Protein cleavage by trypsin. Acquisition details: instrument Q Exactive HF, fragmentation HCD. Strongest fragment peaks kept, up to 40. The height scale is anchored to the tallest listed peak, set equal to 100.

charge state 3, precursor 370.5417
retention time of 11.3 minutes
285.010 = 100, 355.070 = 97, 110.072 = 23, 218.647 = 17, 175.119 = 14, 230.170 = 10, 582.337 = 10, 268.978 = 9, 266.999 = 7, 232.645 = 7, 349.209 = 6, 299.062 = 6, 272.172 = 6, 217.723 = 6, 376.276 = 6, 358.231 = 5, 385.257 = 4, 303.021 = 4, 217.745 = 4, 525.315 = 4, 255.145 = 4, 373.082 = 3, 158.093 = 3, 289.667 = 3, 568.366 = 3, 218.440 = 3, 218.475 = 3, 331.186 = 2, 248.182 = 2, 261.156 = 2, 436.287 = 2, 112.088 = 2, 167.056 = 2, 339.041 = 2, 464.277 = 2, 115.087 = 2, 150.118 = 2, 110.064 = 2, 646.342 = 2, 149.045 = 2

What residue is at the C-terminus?
Arginine [R].

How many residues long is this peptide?
It contains 8 residues.

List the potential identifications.
  [TMT6plex]-PHGGM[Oxidation]LPR, almost certain, 99%

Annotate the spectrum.
110.072 H immonium | 112.088 R-NH3 immonium | 158.093 y(1)-NH3 | 175.119 y(1) | 230.170 whole tag | 232.645 b(2)++ | 255.145 y(2)-NH3 | 261.156 b(3)++ | 272.172 y(2) | 289.667 b(4)++ | 349.209 prec-CH4SO+++ | 385.257 y(3) | 436.287 a(2) | 464.277 b(2) | 525.315 y(5)-CH4SO | 582.337 y(6)-CH4SO | 646.342 y(6)

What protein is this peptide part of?
Mitochondrial ribosomal protein S18A (Mrps18a, Q6PDU2), residues 95 to 102.

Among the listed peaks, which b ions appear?
b2, b3 and b4.

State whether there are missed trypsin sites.
Zero.

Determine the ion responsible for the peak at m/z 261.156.
m/z 261.156 is due to b(3)++, that is, the first 3 residues (PHG), charge 2+.